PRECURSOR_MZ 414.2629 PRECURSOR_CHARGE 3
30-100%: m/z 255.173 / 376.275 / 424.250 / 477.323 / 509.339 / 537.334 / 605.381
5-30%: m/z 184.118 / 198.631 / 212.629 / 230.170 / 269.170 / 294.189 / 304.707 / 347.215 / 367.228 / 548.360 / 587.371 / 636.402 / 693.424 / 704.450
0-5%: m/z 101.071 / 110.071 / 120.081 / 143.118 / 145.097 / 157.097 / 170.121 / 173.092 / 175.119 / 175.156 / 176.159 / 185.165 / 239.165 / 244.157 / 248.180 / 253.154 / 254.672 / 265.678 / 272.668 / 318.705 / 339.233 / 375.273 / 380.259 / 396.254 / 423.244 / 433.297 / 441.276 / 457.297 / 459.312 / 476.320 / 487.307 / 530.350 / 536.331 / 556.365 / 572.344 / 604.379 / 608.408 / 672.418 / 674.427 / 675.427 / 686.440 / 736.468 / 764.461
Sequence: (tmt)-HGLVGATK(tmt)
ID confidence: 99%
Modified residues: a TMT 6/10/11-plex tag on the N-terminus and a TMT 6/10/11-plex tag on K8 | Calculated monoisotopic mass: 1239.7705 Da | Mass error: -2.9 ppm | Backbone bonds with an ion: 7 of 7 | Protein match: Uncharacterized protein (CTHT_0071030, G0SFJ2) | Position in protein: 176-183 | Protein's organism: Chaetomium thermophilum | Neutral mass: 1239.767 Da
Labelled peaks: [(110.071, "immonium H"), (145.097, "int. AT-CO"), (157.097, "int. VG"), (173.092, "int. AT"), (184.118, "b1^2+"), (212.629, "b2^2+"), (230.170, "cleaved tag"), (239.165, "y2^2+"), (265.678, "y3-H2O^2+"), (269.170, "b3^2+"), (294.189, "y4-H2O^2+"), (318.705, "b4^2+"), (339.233, "a1"), (347.215, "b5^2+"), (367.228, "b1"), (376.275, "y1"), (396.254, "a2"), (424.250, "b2"), (459.312, "y2-H2O"), (477.323, "y2"), (509.339, "a3"), (530.350, "y3-H2O"), (537.334, "b3"), (548.360, "y3"), (587.371, "y4-H2O"), (605.381, "y4"), (608.408, "a4"), (636.402, "b4"), (686.440, "y5-H2O"), (693.424, "b5"), (704.450, "y5"), (736.468, "a6"), (764.461, "b6")]

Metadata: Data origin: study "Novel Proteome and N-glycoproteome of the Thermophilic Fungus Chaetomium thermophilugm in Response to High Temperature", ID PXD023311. Sample from Thermochaetoides thermophila. The sample: strain: CGMCC 3.17990; material: mycelium; medium: CCM medium; time: 3 days growth; temperature: 30, 50 and 55 °C mixed in one TMT set; fraction: 1. Proteolytic enzyme: trypsin. Precursors were fragmented using HCD; instrument: Q Exactive Plus.